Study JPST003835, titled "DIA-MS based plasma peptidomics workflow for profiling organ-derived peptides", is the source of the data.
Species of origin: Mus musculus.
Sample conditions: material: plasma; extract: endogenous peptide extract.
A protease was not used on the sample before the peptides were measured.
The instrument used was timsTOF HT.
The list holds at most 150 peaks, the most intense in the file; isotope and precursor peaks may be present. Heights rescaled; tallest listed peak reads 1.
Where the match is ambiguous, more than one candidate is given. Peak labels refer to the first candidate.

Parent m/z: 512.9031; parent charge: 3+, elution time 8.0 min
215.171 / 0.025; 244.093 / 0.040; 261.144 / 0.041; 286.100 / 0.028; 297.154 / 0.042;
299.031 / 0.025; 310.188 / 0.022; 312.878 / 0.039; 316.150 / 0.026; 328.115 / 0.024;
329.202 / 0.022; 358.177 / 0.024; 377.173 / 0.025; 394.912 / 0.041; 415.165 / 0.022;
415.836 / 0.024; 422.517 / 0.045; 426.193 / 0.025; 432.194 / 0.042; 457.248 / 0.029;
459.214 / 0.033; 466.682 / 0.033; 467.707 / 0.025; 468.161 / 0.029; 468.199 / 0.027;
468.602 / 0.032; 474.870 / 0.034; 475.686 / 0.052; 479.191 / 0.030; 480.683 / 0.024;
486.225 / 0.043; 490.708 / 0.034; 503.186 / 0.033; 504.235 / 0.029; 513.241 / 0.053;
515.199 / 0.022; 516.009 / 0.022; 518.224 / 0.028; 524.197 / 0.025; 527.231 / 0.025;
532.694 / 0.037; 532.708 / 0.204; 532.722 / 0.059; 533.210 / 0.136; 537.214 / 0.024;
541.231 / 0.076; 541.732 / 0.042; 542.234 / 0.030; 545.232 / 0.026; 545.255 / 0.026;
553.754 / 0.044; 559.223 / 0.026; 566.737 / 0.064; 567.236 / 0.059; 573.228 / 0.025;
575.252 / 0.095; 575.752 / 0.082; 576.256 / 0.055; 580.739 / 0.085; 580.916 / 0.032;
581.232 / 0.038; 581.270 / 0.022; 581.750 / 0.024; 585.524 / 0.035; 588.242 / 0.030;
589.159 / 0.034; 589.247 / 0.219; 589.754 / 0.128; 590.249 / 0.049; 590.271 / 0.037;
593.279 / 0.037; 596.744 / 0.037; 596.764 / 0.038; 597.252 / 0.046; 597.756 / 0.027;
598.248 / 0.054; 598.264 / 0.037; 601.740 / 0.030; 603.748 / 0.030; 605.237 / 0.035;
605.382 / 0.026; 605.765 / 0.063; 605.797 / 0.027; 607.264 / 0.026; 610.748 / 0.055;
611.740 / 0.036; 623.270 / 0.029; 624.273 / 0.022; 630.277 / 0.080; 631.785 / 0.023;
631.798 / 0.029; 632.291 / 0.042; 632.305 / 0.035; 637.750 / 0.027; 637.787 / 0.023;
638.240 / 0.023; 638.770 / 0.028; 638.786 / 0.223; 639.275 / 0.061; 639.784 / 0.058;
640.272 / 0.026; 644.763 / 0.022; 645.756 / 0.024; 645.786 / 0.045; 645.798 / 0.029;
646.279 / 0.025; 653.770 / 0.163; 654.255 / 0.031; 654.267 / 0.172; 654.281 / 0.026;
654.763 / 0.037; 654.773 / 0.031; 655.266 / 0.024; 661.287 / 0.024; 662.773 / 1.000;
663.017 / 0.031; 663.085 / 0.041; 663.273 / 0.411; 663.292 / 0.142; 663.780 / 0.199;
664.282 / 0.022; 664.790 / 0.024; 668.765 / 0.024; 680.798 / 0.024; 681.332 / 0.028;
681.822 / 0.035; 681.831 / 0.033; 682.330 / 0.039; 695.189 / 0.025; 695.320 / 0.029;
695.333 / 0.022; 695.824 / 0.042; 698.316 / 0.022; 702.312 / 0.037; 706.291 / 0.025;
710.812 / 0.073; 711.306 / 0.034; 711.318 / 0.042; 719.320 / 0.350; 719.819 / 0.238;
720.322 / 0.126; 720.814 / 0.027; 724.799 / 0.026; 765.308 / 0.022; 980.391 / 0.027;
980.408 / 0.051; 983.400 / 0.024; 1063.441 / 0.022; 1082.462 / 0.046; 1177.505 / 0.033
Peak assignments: 662.773 is y11^2, 663.273 is y11^2 13C, 719.320 is y12^2, 719.819 is y12^2 13C, 638.786 is b11^2, 663.780 is y11^2 13C2, 654.267 is y11-H2O^2 13C, 653.770 is y11-H2O^2, 720.322 is y12^2 13C2, 630.277 is b11-NH3^2, 541.231 is y9^2, 710.812 is y12-NH3^2, 532.722 is y9-NH3^2, 980.408 is y8, 695.824 is b12^2 13C, 711.318 is y12-NH3^2 13C, 541.732 is y9^2 13C, 261.144 is y2, 596.744 is y10-H2O^2, 654.763 is y11-H2O^2 13C2, 490.708 is y8^2, 654.255 is y11-NH3^2, 654.773 is y11-H2O^2 13C2, 542.234 is y9^2 13C2, 695.320 is b12^2, 655.266 is y11-H2O^2 13C3, 581.270 is b10^2, 1063.441 is y9-H2O, 664.282 is y11^2 13C3, 765.308 is y6
Call: VINETSQHHDDLE, confident
Modified residues: none | Calculated monoisotopic mass: 1535.6852 Da | Backbone bonds with an ion: 8 of 12 | Protein match: Vimentin (Vim, P20152) | Location: 454-466